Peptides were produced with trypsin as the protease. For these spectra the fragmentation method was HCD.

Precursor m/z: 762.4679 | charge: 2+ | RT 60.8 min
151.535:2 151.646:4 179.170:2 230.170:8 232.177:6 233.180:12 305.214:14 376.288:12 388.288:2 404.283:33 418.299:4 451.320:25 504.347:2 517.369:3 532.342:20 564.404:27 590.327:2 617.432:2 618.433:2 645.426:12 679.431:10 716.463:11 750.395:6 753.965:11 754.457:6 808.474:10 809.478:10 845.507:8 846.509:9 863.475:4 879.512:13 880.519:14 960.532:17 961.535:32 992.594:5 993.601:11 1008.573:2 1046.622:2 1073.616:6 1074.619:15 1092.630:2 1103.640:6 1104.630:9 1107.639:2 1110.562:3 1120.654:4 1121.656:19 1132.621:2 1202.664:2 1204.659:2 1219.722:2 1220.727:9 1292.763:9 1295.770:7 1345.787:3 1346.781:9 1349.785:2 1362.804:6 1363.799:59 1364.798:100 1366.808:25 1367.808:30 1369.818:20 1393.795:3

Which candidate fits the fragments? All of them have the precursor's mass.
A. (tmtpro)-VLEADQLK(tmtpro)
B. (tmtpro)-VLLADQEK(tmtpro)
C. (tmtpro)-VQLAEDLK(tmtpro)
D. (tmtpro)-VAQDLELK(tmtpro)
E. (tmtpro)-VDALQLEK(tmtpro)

C, namely (tmtpro)-VQLAEDLK(tmtpro). The b and y ions that match come to 7 for A, 5 for B, 14 for C, 6 for D and 4 for E.

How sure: very high
What each peak is: 451.320 y1 | 564.404 y2 | 679.431 y3 | 808.474 y4 | 879.512 y5 | 992.594 y6 | 1120.654 y7 | 404.283 b1 | 532.342 b2 | 645.426 b3 | 716.463 b4 | 845.507 b5 | 960.532 b6 | 1073.616 b7 | 376.288 a1 | 504.347 a2 | 617.432 a3 | 305.214 whole tag | 809.478 y4 13C | 880.519 y5 13C